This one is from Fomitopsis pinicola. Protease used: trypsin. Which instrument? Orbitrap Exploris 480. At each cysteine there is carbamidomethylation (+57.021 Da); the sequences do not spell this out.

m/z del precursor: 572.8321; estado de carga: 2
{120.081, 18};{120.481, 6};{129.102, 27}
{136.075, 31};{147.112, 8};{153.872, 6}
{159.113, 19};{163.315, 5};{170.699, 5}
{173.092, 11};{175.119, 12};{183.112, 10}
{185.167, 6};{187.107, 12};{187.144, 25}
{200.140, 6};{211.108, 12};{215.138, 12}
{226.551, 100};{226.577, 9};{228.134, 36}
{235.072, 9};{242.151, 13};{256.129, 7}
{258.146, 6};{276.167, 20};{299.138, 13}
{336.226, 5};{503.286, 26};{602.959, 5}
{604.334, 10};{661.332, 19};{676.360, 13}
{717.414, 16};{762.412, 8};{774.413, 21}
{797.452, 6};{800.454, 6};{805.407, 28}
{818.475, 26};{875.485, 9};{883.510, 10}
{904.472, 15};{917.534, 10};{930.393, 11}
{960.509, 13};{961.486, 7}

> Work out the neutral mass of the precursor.
1143.650 Da, i.e. (m/z − 1.00728) × 2.

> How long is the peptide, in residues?
11 residues long.

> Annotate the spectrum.
mz,ion
147.112,y1 +K
503.286,y5
604.334,y6 +T
717.414,y7 +L
818.475,y8 +T
917.534,y9 +V
228.134,b2 +LN
129.102,y1-H2O
800.454,y8-H2O
211.108,b2-NH3
200.140,a2

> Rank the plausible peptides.
  LNVTLTPSTAK (99%)